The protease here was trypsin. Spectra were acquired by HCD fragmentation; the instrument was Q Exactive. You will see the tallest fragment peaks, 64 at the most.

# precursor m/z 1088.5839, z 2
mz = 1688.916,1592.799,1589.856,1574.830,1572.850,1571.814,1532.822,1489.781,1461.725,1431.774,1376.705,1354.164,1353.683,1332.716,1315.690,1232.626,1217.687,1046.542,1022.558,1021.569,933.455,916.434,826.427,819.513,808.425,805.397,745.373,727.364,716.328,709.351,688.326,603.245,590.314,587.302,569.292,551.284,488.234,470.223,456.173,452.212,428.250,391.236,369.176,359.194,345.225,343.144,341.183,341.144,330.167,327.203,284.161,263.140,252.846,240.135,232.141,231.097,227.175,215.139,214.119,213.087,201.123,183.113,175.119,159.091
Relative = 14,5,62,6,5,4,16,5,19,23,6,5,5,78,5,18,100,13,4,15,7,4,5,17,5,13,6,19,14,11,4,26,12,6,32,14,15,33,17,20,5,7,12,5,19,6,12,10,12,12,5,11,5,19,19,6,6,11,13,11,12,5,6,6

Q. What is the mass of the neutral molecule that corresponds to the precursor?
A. 2175.153 Da; that is (m/z − 1.00728) times 2.

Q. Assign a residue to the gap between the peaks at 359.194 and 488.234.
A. The interval measures 129.040 and matches glutamate (E), residue mass 129.043.

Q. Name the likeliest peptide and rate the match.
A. GTVTEVGTVDPVSDFLTIIGR, confident

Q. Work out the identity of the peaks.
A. 175.119 = y1; 183.113 = int. TV-H2O; 201.123 = int. TV; 213.087 = int. DP; 215.139 = int. LT; 227.175 = int. II; 231.097 = int. TE; 232.141 = y2; 240.135 = b3-H2O; 284.161 = int. PVS; 330.167 = int. VTE; 341.183 = b4-H2O; 345.225 = y3; 359.194 = b4; 470.223 = b5-H2O; 488.234 = b5; 569.292 = b6-H2O; 587.302 = b6; 727.364 = b8-H2O; 745.373 = b8; 819.513 = y7; 826.427 = b9-H2O; 1021.569 = y9; 1217.687 = y11; 1315.690 = y12-NH3; 1332.716 = y12; 1431.774 = y13; 1532.822 = y14; 1589.856 = y15; 1688.916 = y16

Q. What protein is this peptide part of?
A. Ku domain-containing protein (NEMVEDRAFT_v1g245417, A7SI21), residues 391 to 411.

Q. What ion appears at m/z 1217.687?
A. It is y11 at m/z 1217.687: the last 11 residues (PVSDFLTIIGR), charge 1+.

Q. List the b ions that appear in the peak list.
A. b4, b5, b6 and b8.

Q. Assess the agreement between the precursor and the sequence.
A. Error +5.0 ppm vs. calculated m/z 1088.5784.